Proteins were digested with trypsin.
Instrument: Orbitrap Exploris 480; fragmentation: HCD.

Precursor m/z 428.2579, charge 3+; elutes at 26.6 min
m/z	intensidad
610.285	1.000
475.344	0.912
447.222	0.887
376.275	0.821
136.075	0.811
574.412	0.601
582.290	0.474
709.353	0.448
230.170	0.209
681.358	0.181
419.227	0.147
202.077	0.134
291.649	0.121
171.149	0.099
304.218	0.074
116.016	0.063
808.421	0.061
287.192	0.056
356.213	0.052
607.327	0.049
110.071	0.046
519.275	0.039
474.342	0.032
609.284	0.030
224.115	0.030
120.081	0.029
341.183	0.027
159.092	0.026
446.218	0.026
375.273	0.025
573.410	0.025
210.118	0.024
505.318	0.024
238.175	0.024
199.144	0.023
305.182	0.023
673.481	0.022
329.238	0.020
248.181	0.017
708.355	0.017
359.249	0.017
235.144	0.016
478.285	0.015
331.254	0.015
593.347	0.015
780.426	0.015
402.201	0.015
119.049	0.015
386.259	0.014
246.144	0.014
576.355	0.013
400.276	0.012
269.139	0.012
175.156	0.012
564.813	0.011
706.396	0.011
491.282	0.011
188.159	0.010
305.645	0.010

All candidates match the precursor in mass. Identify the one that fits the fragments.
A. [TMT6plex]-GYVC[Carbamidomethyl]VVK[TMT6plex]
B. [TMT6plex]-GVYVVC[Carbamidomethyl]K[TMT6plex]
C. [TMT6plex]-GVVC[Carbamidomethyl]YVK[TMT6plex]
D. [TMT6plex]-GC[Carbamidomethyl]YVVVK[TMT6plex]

Option D.

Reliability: near certain, 99%
Peak labels: 136.075 Imm-Y, 171.149 int VV-CO, 199.144 int VV, 230.170 whole tag, 238.175 y2^2, 287.192 b1, 359.249 y1-NH3, 376.275 y1, 419.227 a2, 447.222 b2, 475.344 y2, 574.412 y3, 582.290 a3, 610.285 b3, 673.481 y4, 681.358 a4, 709.353 b4, 780.426 a5, 808.421 b5